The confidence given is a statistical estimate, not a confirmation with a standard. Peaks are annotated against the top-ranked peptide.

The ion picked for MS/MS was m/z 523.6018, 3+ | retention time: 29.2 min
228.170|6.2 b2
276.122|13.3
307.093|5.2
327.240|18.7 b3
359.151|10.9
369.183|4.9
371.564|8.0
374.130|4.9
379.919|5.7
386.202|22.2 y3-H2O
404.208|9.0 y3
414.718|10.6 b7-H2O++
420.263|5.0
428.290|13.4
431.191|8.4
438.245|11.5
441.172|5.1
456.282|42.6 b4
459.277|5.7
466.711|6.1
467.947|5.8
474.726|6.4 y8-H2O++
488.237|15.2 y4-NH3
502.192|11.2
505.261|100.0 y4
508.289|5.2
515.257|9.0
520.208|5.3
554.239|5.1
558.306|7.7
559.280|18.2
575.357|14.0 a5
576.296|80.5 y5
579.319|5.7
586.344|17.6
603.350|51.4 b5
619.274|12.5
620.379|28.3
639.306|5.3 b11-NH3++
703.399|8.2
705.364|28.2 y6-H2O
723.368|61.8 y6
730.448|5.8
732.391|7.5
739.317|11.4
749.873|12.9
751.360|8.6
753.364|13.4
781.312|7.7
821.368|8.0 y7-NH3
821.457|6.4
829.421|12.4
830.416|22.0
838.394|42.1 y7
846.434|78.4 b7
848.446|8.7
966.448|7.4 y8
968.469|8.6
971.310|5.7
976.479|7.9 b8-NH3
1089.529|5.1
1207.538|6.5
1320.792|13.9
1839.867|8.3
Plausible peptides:
* KVVEFQDFATEQK (99%)
Modified residues: none; Monoisotopic mass: 1567.7882 Da; Matched intensity: 60%; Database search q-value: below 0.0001; Protein match: Large ribosomal subunit protein uL3 (rplC, A5FMY1); Taxon: Flavobacterium johnsoniae; Order not fixed by the main ion series: K1-V2, E11-K13

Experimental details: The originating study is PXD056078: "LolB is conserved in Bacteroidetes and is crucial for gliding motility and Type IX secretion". Source species: Flavobacterium johnsoniae. enzyme=trypsin. The peptides were measured on timsTOF Pro.